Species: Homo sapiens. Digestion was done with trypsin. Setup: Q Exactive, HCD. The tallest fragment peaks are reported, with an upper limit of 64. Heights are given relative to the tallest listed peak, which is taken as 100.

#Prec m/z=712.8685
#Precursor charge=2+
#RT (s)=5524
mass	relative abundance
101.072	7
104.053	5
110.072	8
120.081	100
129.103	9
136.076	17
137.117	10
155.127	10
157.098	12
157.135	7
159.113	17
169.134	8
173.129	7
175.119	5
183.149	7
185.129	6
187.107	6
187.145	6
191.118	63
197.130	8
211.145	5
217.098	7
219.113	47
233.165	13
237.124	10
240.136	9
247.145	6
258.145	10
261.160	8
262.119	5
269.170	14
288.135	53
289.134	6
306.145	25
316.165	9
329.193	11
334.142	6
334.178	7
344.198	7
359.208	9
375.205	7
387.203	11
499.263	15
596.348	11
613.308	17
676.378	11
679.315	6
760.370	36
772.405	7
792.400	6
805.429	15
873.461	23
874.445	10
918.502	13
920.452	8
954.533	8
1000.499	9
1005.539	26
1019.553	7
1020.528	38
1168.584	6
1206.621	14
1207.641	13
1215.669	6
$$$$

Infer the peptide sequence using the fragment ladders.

The precursor m/z of 712.8685 at charge 2+ translates to a neutral mass of 1423.722 Da.

Starting from water plus a proton (19.018), the y series reads from the C-terminus:
y1 155.127: +136.109 = K(+8.01)
y2 269.170: +114.043 = N
y4 499.263: +230.093 = perhaps E + T, or M + V (order unknown)
y5 613.308: +114.045 = N
y6 760.370: +147.062 = F
y7 873.461: +113.091 = L/I
y8 1020.528: +147.067 = F
y(n) 1206.621: +186.093 = perhaps W, or S + V (order unknown)
Final y -> MH+: 218.11 = perhaps A + F (order unknown)

b series read N-terminus first; origin at a proton (1.007):
b2 219.113: +218.106 = perhaps A + F (order unknown)
b3 306.145: +87.032 = S

Joining the ladders at b 306.145 and y 1020.528: 99.06 = V

Partial sequence: [218.106 Da]SVFLFN[230.093 Da]NK[Label:13C(6)15N(2)]. Leu and Ile weigh the same, so both are written L.

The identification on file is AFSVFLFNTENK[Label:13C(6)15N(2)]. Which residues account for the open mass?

Gap 218.106 -> AF (218.106)
Gap 230.093 -> TE (230.090)
Total: 1423.723 Da calculated, 1423.722 Da from the precursor.

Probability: 0.99
Matched peaks: imm. F 120.081; a2 191.118; b3-H2O 288.135; b2 219.113; y8 1020.528; y6 760.370; b3 306.145; y7 873.461; y5 613.308; internal SV-CO 159.113; y4 499.263; y2 269.170; y10 1206.621; internal FL-CO 233.165; b4-H2O 387.203; y1 155.127; y1-H2O 137.117; internal FSV-H2O 316.165; internal FL 261.160; internal LFN 375.205; internal FSV 334.178; internal SV 187.107; internal VF 247.145; internal FN 262.119